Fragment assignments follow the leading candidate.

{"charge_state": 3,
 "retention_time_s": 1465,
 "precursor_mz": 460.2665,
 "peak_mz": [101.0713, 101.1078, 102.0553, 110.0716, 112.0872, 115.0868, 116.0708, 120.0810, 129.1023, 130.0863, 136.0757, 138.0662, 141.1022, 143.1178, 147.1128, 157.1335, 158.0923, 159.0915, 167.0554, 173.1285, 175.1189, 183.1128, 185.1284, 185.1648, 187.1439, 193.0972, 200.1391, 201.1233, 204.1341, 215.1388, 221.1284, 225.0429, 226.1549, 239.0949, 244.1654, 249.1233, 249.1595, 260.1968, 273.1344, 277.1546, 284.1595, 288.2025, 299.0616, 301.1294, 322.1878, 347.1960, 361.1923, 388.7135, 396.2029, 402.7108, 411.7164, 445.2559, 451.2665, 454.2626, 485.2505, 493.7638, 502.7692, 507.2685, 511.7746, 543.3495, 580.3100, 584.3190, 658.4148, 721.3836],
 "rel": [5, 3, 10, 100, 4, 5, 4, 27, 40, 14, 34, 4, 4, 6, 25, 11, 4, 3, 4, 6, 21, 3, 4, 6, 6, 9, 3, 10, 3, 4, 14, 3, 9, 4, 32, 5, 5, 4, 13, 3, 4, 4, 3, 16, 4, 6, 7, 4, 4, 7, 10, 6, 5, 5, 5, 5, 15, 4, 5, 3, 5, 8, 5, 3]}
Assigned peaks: 147.1128 is y1 +K; 244.1654 is y2 +P; 658.4148 is y6; 301.1294 is b2 +HY; 584.3190 is b5 +LLG; 721.3836 is b6 +H; 361.1923 is b6++; 411.7164 is b7++ +T; 511.7746 is b9++ +IS; 129.1023 is y1-H2O; 130.0863 is y1-NH3; 226.1549 is y2-H2O; 396.2029 is b3-H2O; 402.7108 is b7-H2O++; 502.7692 is b9-H2O++; 273.1344 is a2; 454.2626 is parent-H2O+++; 173.1285 is internal-IS-CO; 183.1128 is internal-IS-H2O; 187.1439 is internal-TI-CO; 201.1233 is internal-IS; 215.1388 is internal-TI; 249.1595 is internal-YL-CO; 277.1546 is internal-YL; 101.1078 is K immonium; 110.0716 is H immonium; 136.0757 is Y immonium
Likeliest peptide: HYLLGHTISLPK
Chance of being right: 0.99
Calculated monoisotopic mass: 1377.7769 Da | Error: +0.6 ppm | Share of listed intensity explained: 64% | Protein's organism: Aliivibrio salmonicida | Observed mass: 1377.778 Da

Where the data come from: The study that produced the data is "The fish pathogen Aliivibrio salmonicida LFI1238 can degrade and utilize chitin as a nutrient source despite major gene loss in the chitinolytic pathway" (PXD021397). This sample is of Aliivibrio salmonicida LFI1238 origin. Conditions of this sample: strain: LFI1238; medium: minimal medium with 1% beta-chitin as sole carbon source; time: mid-exponential phase. Proteins were proteolysed with trypsin. MS/MS on Q Exactive, fragmentation by HCD.